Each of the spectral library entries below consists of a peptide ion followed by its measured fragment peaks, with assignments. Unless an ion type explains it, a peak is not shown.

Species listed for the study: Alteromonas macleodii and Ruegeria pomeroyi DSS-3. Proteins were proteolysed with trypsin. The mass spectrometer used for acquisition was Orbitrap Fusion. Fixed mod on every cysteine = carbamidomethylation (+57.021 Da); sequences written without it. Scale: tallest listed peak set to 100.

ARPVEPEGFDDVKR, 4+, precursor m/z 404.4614
158.09 8 y1-NH3
169.13 32 PV-CO internal
175.12 79 y1
177.10 32 GF-CO internal
197.13 11 PV internal
199.11 49 EP-CO internal
201.64 30 y3++
205.10 20 GF internal
209.09 11 EP-H2O internal
211.12 80 b2-NH3
227.10 29 EP internal
228.15 45 b2
259.16 7 y4++
277.16 12 b5++
284.12 11 PEG internal
286.19 8 y2-NH3
303.21 41 y2
316.67 9 y5++
325.20 8 b3
326.17 9 PVE internal
354.85 15 y9+++
385.26 21 y3-NH3
390.21 9 b7++
396.27 68 a4
402.28 41 y3
418.72 24 b8++
424.27 100 b4
474.23 30 y8-H2O++
517.31 39 y4
525.31 42 a5
531.76 16 y9++
553.31 62 b5
632.33 48 y5
661.25 7 PEGFDD internal
779.40 11 b7
836.43 55 b8
947.46 12 y8-H2O
965.47 31 y8
Probability: 0.99

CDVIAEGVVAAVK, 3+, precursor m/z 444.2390
157.10 7 GV internal
171.11 21 VA internal
201.09 12 AE internal
228.17 5 y2-H2O
242.15 36 VAA internal
244.16 6 y5++
246.18 28 y2
256.17 8 GVV internal
276.06 50 b2
317.22 27 y3
327.20 7 GVVA internal
328.18 5 DVI internal
341.22 10 VVAA internal
347.14 18 a3
357.12 5 b3-H2O
370.24 6 y4-H2O
375.13 100 b3
388.25 62 y4
487.32 73 y5
488.22 24 b4
531.26 7 a5
559.25 15 b5
586.39 10 y6
643.41 29 y7
745.32 7 b7
754.44 5 y8-H2O
Probability: 0.99

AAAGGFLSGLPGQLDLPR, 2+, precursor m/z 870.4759
175.12 11 y1
186.09 4 GQ internal
255.15 5 y2-NH3
257.12 6 AAGG internal
262.12 5 GGF internal
272.17 18 y2
283.14 9 PGQ internal
328.16 6 b5
333.16 6 AGGF internal
385.26 31 y3
396.22 9 LPGQ internal
447.24 14 a6
475.23 11 b6
500.28 5 y4
511.25 6 PGQLD internal
613.37 4 y5
732.36 4 b9
798.45 4 y7
827.44 4 b10-H2O
878.48 4 y8-NH3
895.50 100 y8
1008.59 6 y9
1065.60 34 y10
1152.64 52 y11
1265.72 25 y12
1412.79 5 y13
1413.79 6 y13 M+1
Probability: 0.99